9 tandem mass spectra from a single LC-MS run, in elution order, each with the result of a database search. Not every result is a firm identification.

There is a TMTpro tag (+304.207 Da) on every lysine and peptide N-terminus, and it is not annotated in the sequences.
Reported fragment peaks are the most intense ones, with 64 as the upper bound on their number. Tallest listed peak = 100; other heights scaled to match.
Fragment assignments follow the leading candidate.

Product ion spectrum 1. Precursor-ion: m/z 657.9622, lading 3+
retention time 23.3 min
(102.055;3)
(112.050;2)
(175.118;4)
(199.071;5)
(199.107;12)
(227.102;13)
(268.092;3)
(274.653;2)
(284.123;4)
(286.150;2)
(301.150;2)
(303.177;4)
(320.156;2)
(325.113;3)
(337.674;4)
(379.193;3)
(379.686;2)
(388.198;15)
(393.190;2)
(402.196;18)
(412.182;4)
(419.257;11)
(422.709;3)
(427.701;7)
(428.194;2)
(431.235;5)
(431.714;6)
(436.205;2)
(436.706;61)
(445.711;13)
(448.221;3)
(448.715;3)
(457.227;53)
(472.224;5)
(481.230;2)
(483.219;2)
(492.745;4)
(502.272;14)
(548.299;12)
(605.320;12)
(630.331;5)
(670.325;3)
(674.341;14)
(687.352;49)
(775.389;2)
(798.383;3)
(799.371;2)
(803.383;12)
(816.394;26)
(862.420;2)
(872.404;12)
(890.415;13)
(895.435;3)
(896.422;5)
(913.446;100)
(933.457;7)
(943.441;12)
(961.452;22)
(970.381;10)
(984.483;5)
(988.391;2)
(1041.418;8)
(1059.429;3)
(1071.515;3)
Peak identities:
913.446	y8+
457.227	y8++
687.352	y6+
816.394	y7+
961.452	b7-H3PO4+
674.341	b4-H3PO4+
502.272	y4+
890.415	b6-H3PO4+
227.102	int PE
548.299	b2+
605.320	b3+
803.383	b5-H3PO4+
199.107	int PE-CO
419.257	b1+
970.381	b6-H2O+
1041.418	b7-H2O+
630.331	y5+
896.422	y8-NH3+
431.235	y3+
984.483	y9+
175.118	y1+
303.177	y2+
412.182	int PEGQ
284.123	int PEG
492.745	y9++
798.383	y7-H2O+
670.325	y6-NH3+
102.055	Imm-E
448.715	y8-NH3++
1059.429	b7+
448.221	y8-H2O++
895.435	y8-H2O+
1071.515	y10+
483.219	int PEGQA
988.391	b6+
799.371	y7-NH3+
286.150	y2-NH3+
Best match: NEGS[+79.9663]ESAPEGQAQQR, probability 0.99
Modifications: phosphorylation on S4
Intensity explained: 69%
Bonds covered: 13 of 14
Observed mass: 1970.865 Da

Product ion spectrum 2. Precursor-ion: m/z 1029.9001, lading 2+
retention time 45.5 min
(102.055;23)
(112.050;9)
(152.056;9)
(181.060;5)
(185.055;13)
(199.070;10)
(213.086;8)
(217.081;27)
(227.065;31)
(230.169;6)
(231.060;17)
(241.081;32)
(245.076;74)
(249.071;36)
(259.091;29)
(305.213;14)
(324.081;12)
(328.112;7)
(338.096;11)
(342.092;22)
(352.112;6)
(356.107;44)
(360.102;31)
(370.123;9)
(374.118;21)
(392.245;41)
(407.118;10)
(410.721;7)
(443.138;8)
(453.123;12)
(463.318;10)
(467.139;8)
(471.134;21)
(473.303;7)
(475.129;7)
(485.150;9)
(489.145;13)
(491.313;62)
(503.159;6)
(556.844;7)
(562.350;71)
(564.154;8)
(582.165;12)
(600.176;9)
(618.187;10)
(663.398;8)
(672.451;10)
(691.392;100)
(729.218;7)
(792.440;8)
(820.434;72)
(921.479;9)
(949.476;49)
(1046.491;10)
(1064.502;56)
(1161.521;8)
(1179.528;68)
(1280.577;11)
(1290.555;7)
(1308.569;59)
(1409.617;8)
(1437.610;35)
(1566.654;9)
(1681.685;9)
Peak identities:
691.392	b4+
245.076	int ED
820.434	b5+
562.350	b3+
1179.528	b8+
491.313	b2+
1308.569	b9+
1064.502	b7+
949.476	b6+
356.107	int EED-H2O
392.245	b1+
249.071	y2+
1437.610	b10+
241.081	int EE-H2O
227.065	int ED-H2O
360.102	y3-H2O+
259.091	int EE
217.081	int ED-CO
102.055	Imm-E
374.118	int EED
231.060	y2-H2O+
305.213	intact tag
489.145	int EEDD
1280.577	a9+
1046.491	b7-H2O+
463.318	a2+
1566.654	b11+
1681.685	b12+
921.479	a6+
663.398	a4+
1161.521	b8-H2O+
1409.617	a10+
792.440	a5+
1290.555	b9-H2O+
475.129	y4-H2O+
473.303	b2-H2O+
503.159	int EEED
Best match: SVAEEEDDEEEDEDD, probability 0.99
Modifications: only the fixed ones
Intensity explained: 81%
Bonds covered: 13 of 14
Observed mass: 2057.786 Da

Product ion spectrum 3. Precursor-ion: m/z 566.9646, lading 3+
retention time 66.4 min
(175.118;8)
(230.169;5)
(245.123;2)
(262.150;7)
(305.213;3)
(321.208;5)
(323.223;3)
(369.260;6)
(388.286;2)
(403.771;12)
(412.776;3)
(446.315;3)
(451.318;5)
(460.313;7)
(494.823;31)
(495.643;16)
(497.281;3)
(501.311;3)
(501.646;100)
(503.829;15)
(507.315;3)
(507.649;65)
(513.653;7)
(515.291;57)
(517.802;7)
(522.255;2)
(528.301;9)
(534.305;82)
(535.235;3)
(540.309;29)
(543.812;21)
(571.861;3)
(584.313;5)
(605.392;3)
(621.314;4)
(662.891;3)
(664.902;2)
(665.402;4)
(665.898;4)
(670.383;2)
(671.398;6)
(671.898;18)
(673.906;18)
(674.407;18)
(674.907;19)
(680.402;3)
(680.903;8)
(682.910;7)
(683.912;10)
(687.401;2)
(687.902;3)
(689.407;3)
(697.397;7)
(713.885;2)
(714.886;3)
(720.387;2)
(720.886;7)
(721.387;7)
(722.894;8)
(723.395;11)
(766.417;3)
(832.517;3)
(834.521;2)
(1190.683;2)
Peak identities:
534.305	precursor-H3PO4+++
515.291	y5+
543.812	b4-H3PO4++
403.771	b2-H3PO4++
175.118	y1+
460.313	b3-H3PO4++
262.150	y2+
697.397	y7-H3PO4+
369.260	b1++
584.313	y6-H3PO4+
497.281	y5-H2O+
305.213	intact tag
670.383	b7-H3PO4++
245.123	y2-NH3+
Best match: KS[+79.9663]LS[+79.9663]PGVSR, probability 0.99
Modifications: phosphorylation on S2 and phosphorylation on S4
Intensity explained: 31%
Bonds covered: 4 of 8
Observed mass: 1697.872 Da

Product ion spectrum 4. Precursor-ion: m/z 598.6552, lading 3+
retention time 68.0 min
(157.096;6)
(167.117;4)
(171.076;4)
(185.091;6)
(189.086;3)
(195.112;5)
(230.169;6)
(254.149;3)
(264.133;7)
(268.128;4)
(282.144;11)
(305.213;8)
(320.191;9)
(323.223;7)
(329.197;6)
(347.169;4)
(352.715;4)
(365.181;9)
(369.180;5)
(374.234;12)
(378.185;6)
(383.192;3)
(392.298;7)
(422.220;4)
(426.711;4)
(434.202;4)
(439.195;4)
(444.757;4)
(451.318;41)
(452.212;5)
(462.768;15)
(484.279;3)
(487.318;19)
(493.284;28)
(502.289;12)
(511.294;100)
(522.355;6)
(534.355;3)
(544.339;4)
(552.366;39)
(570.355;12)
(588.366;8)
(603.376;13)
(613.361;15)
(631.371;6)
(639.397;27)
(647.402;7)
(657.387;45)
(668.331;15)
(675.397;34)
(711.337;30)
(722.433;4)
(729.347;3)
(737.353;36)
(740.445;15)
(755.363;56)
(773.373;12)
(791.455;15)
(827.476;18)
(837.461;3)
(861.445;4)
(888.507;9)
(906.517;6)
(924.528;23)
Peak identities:
511.294	y7++
755.363	b4-H2O+
451.318	y1+
552.366	y2+
675.397	b4-H3PO4+
639.397	y3+
924.528	y6+
487.318	b2-H3PO4+
827.476	y5+
740.445	y4+
462.768	y6++
668.331	b3-H2O+
502.289	y7-H2O++
773.373	b4+
282.144	int SPP
588.366	b3-H3PO4+
305.213	intact tag
264.133	int SPP-H2O
185.091	int SP
157.096	int SP-CO
906.517	y6-H2O+
195.112	int PP
722.433	y4-H2O+
171.076	int TS-H2O
167.117	int PP-CO
189.086	int TS
534.355	y2-H2O+
383.192	int TSPP
Best match: S[+79.9663]ITSPPSTSTK, probability 0.95
Modifications: phosphorylation on S1
Intensity explained: 60%
Bonds covered: 7 of 10
Observed mass: 1792.944 Da

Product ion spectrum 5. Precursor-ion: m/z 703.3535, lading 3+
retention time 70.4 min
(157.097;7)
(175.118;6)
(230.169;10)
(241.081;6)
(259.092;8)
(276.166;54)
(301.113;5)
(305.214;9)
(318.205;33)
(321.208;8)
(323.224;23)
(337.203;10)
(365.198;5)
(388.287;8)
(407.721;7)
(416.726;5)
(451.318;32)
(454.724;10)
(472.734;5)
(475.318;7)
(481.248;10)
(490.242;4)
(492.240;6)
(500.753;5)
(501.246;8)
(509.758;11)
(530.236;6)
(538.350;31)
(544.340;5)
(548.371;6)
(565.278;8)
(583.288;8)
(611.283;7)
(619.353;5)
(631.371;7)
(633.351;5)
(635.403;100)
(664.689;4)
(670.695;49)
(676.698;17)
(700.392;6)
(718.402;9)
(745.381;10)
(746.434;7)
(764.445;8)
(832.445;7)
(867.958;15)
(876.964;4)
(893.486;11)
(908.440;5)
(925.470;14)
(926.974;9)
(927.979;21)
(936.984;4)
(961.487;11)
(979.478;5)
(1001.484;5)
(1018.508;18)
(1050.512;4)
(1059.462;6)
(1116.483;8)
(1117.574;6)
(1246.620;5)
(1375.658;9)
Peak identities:
635.403	y3+
670.695	precursor-H3PO4+++
318.205	y3++
451.318	y1+
538.350	y2+
1018.508	b8-H3PO4+
893.486	y5+
961.487	b7-H3PO4+
305.214	intact tag
718.402	b5-H3PO4+
1375.658	b11-H3PO4+
764.445	y4+
259.092	int EE
1116.483	b8+
475.318	b2+
631.371	b4-H3PO4+
746.434	y4-H2O+
832.445	b6-H3PO4+
157.097	int GV
1117.574	b9-H3PO4+
1059.462	b7+
241.081	int EE-H2O
1246.620	b10-H3PO4+
544.340	b3-H3PO4+
301.113	int NEG
Best match: GIS[+79.9663]SSNEGVEEPSK, probability 0.65; or GISS[+79.9663]SNEGVEEPSK, probability 0.20; or GISSS[+79.9663]NEGVEEPSK, probability 0.10
Observed mass: 2107.039 Da

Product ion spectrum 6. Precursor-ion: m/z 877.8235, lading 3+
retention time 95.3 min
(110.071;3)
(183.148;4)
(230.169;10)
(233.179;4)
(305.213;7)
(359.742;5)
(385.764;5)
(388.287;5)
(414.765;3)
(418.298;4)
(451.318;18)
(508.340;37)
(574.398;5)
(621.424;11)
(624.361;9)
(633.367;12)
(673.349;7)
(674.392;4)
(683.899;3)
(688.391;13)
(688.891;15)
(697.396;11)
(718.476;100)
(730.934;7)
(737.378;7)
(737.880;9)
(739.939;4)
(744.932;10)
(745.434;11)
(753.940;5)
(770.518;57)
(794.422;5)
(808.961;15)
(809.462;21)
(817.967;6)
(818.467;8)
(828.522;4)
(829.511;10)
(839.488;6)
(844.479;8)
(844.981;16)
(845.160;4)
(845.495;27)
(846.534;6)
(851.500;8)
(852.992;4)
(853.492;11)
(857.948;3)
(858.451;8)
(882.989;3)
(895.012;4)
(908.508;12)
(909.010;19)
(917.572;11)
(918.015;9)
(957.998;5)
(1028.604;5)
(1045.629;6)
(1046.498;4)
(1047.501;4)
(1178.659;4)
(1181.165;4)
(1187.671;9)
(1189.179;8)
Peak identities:
718.476	y4+
770.518	b4-H3PO4+
508.340	y2+
809.462	b11-H3PO4++ isotope
909.010	b13-H3PO4++ isotope
451.318	y1+
808.961	b11-H3PO4++
688.891	b9-H3PO4++ isotope
688.391	b9-H3PO4++
908.508	b13-H3PO4++
917.572	y6+
745.434	b10-H3PO4++ isotope
621.424	y3+
829.511	y5-NH3+
744.932	b10-H3PO4++
624.361	b8-H3PO4++
737.880	b9++ isotope
844.479	b12-H3PO4++
673.349	b8++
305.213	intact tag
737.378	b9++
846.534	y5+
1045.629	y7+
385.764	b4-H3PO4++
1028.604	y7-NH3+
359.742	y4++
574.398	b2+
845.160	precursor-H3PO4+++
418.298	b1+
110.071	Imm-H
857.948	b11++
Best match: LRLT[+79.9663]PQHDQIQAQPLGK, probability 0.98
Modifications: phosphorylation on T4
Intensity explained: 66%
Bonds covered: 11 of 16
Observed mass: 2630.449 Da

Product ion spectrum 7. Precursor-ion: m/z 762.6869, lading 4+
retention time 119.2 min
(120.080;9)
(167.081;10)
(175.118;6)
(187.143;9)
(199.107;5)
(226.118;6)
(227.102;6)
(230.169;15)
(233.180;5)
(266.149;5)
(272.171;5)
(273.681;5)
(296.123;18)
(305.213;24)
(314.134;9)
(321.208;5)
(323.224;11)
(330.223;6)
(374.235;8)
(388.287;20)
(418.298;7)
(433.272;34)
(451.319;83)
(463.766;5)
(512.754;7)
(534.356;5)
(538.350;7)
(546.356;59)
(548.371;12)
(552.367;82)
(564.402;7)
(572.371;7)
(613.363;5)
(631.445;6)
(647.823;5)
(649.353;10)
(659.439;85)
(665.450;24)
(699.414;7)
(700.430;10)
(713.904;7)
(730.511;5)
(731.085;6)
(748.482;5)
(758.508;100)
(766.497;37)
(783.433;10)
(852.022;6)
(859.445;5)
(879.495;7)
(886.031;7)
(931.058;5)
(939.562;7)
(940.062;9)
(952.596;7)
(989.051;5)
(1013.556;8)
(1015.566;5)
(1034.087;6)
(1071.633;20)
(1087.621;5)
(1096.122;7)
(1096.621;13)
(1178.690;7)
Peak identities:
758.508	b4+
659.439	b3+
451.319	y1+
546.356	b2+
433.272	b1+
305.213	intact tag
631.445	a3+
463.766	y5++
730.511	a4+
Best match: QLIVGVNKMDSTEPPYSQK with an M+1 precursor, probability 0.70
Observed mass: 3046.718 Da (M+1 peak)

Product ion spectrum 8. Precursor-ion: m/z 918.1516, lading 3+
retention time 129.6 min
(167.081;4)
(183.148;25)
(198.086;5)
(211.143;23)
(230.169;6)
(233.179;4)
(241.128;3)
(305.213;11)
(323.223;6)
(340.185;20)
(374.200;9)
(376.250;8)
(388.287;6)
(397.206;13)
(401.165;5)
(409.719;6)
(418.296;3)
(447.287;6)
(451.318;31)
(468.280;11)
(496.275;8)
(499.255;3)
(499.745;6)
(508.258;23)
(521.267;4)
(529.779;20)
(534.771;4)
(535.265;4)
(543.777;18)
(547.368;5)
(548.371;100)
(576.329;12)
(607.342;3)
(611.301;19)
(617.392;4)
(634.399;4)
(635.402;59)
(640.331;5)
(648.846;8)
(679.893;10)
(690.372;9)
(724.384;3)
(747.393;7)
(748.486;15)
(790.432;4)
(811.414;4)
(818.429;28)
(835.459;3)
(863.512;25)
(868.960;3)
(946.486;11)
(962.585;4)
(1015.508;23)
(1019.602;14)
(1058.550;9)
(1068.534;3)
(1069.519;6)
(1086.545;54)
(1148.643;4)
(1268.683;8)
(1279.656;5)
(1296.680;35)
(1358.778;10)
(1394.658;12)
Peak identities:
548.371	y2+
635.402	y3+
1086.545	b9-H3PO4+
1296.680	b11-H3PO4+
451.318	y1+
818.429	b6+
183.148	int PL-CO
863.512	y5+
211.143	int PL
1015.508	b8-H3PO4+
340.185	int PLE
611.301	int PLEGVD
748.486	y4+
1019.602	y7+
397.206	int PLEG
576.329	b3+
1394.658	b11+
305.213	intact tag
946.486	b7+
679.893	y10++
1358.778	y10+
690.372	b4+
376.250	b1+
496.275	int PLEGV
747.393	b5+
447.287	b2+
401.165	int EGVD
1148.643	y8+
617.392	y3-H2O+
962.585	y6+
790.432	a6+
607.342	int PLPLEG
Best match: AAENGAQS[+79.9663]APLPLEGVDISPK, probability 0.99
Modifications: phosphorylation on S8
Intensity explained: 74%
Bonds covered: 16 of 20
Observed mass: 2751.433 Da

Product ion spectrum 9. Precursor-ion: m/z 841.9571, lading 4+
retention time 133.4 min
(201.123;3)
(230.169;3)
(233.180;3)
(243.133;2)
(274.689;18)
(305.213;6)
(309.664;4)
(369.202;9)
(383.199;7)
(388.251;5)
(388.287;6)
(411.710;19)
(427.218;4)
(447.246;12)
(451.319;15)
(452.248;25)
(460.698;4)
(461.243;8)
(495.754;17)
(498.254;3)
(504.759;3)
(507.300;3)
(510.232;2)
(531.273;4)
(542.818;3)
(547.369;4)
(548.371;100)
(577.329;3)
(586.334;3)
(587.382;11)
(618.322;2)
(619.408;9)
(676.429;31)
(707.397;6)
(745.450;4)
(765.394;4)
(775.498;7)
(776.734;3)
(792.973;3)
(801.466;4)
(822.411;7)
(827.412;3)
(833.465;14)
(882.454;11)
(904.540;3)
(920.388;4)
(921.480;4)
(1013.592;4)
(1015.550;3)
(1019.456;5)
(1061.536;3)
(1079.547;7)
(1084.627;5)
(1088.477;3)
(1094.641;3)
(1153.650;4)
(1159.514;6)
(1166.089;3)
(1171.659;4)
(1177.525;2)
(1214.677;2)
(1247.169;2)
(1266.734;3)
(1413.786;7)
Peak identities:
548.371	y2+
676.429	y4+
452.248	b1+
274.689	y2++
451.319	y1+
833.465	b11-H3PO4++
587.382	int PGK
882.454	b11++
619.408	y3+
822.411	b5-H3PO4+
775.498	y5+
1079.547	b8-H3PO4+
1159.514	b8-H2O+
305.213	intact tag
1019.456	b6+
388.251	y5++
920.388	b5+
921.480	b6-H3PO4+
765.394	b4-H3PO4+
427.218	int PSLE
1094.641	y16++
904.540	y6+
498.254	int PSLEA
1088.477	b7-H2O+
201.123	int SL
1166.089	b17-NH3++
243.133	int LE
618.322	b3-H3PO4+
1177.525	b8+
Best match: M[+15.9949]PS[+79.9663]FGVSAPGKPSLEASLEVGAPK, probability 0.98
Modifications: oxidation on M1 and phosphorylation on S3
Intensity explained: 65%
Bonds covered: 11 of 23
Observed mass: 3363.799 Da

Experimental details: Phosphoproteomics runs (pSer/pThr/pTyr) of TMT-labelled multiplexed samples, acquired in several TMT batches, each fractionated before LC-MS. Recorded for this sample: fraction: 1. Protein cleavage by trypsin. Peptides were fragmented with HCD.